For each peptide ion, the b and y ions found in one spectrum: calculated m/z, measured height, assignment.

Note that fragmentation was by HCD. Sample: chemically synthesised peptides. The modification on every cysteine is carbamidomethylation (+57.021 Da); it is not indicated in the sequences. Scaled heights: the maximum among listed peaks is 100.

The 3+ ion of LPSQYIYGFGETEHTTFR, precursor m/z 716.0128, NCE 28
mass=175.119;height=12 "y1"
mass=211.144;height=16 "b2"
mass=426.235;height=9 "b4"
mass=446.220;height=27 "y7^2+"
mass=524.283;height=27 "y4"
mass=539.252;height=31 "y9^2+"
mass=589.298;height=44 "b5"
mass=612.786;height=35 "y10^2+"
mass=641.297;height=59 "y11^2+"
mass=661.342;height=38 "y5"
mass=702.382;height=13 "b6"
mass=722.828;height=100 "y12^2+"
mass=779.370;height=52 "y13^2+"
mass=790.384;height=12 "y6"
mass=860.902;height=61 "y14^2+"
mass=891.432;height=12 "y7"
mass=924.931;height=32 "y15^2+"
mass=968.447;height=74 "y16^2+"
mass=1077.496;height=33 "y9"
mass=1224.564;height=27 "y10"

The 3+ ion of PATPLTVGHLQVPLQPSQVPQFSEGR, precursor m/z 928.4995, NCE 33
mass=169.097;height=35 "b2"
mass=175.119;height=12 "y1"
mass=232.140;height=7 "y2"
mass=270.145;height=31 "b3"
mass=410.701;height=11 "y7^2+"
mass=437.743;height=3 "b9^2+"
mass=448.215;height=5 "y4"
mass=480.282;height=3 "b5"
mass=494.285;height=6 "b10^2+"
mass=558.314;height=13 "b11^2+"
mass=595.283;height=5 "y5"
mass=607.848;height=8 "b12^2+"
mass=616.307;height=9 "y11^2+"
mass=656.375;height=4 "b13^2+"
mass=712.917;height=3 "b14^2+"
mass=723.342;height=4 "y6"
mass=776.946;height=3 "b15^2+"
mass=785.405;height=3 "y14^2+"
mass=820.395;height=100 "y7"
mass=874.478;height=4 "b9"
mass=919.463;height=16 "y8"
mass=987.562;height=7 "b10"
mass=1047.522;height=8 "y9"
mass=1115.621;height=16 "b11"
mass=1134.554;height=9 "y10"
mass=1214.689;height=34 "b12"
mass=1231.607;height=95 "y11"
mass=1257.677;height=7 "y23^2+"
mass=1359.665;height=5 "y12"
mass=1424.826;height=5 "b14"
mass=1552.885;height=11 "b15"
mass=1569.802;height=19 "y14"

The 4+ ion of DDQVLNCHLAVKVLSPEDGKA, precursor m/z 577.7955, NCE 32
mass=218.150;height=29 "y2"
mass=231.061;height=100 "b2"
mass=275.171;height=62 "y3"
mass=308.650;height=47 "y6^2+"
mass=352.167;height=11 "y7^2+"
mass=359.120;height=95 "b3"
mass=390.198;height=26 "y4"
mass=458.188;height=23 "b4"
mass=579.970;height=34 "y16^3+"
mass=607.343;height=91 "y12^2+"
mass=616.294;height=89 "y6"
mass=617.665;height=91 "y17^3+"
mass=650.687;height=49 "y18^3+"
mass=663.885;height=18 "y13^2+"
mass=703.326;height=84 "y7"
mass=732.414;height=34 "y14^2+"
mass=812.430;height=36 "y15^2+"
mass=816.410;height=65 "y8"
mass=869.451;height=34 "y16^2+"
mass=915.478;height=24 "y9"
mass=925.993;height=16 "y17^2+"

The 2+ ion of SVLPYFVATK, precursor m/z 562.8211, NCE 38
mass=147.113;height=10 "y1"
mass=187.108;height=100 "b2"
mass=248.160;height=19 "y2"
mass=300.192;height=4 "b3"
mass=319.198;height=30 "y3"
mass=364.703;height=1 "y6^2+"
mass=413.229;height=37 "y7^2+"
mass=418.266;height=28 "y4"
mass=469.771;height=1 "y8^2+"
mass=565.334;height=44 "y5"
mass=728.398;height=39 "y6"
mass=825.451;height=56 "y7"
mass=938.535;height=11 "y8"